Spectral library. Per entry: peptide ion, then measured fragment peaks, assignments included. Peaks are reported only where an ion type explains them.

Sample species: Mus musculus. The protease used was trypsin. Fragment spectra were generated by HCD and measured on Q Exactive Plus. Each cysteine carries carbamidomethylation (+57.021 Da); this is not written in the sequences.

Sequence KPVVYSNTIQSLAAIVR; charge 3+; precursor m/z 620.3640
(136.076, 215) (imm Y)
(173.128, 42) (internal-SL-CO)
(175.119, 178) (y1)
(201.124, 61) (internal-SL)
(296.196, 39) (internal-PVV)
(424.293, 57) (b4)
(458.309, 305) (y4)
(529.344, 434) (y5)
(642.429, 174) (y6)
(729.463, 404) (y7)
(788.427, 217) (b7)
(857.516, 999) (y8)
(871.464, 174) (b8-H2O)
(889.478, 455) (b8)
(1002.553, 75) (b9)
Confidence: very high